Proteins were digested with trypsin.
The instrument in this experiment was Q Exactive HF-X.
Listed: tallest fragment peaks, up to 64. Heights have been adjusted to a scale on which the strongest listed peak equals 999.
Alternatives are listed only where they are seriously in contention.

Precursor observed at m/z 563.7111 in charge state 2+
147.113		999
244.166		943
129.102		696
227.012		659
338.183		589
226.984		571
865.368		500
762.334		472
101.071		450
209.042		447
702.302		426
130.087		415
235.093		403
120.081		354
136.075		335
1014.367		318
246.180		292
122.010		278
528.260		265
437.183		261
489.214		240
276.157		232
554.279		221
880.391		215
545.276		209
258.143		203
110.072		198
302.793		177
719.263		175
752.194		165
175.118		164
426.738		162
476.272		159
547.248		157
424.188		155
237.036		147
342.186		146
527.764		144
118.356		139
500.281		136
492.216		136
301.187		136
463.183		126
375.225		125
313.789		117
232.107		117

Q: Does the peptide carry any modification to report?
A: Yes, this peptide carries methylthio (MMTS) blocking on C1 and methylthio (MMTS) blocking on C4.

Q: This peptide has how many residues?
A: A total of 9 residues.

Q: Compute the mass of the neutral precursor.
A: 1125.408 Da. Working: subtract the proton mass 1.00728 from the m/z, then multiply by 2.

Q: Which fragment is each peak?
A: 101.071: Imm-Q; 110.072: Imm-H; 122.010: a1; 129.102: y1-H2O; 130.087: y1-NH3; 147.113: y1; 209.042: a2; 237.036: b2; 258.143: y2-H2O; 276.157: y2; 338.183: internal HTV; 375.225: y3; 437.183: y7-NH3(2+); 476.272: y4; 489.214: y8(2+); 752.194: b6; 762.334: y6

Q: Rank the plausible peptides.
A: C(+45.99)SQC(+45.99)HTVEK
Reliability: near certain, 99%

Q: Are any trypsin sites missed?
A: There are none.

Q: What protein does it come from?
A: Cytochrome c (CYCS, P99999), residues 15 to 23.

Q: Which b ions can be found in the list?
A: b2 and b6.

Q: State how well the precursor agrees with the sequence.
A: The deviation from the calculated m/z of 563.7110 is +0.1 ppm.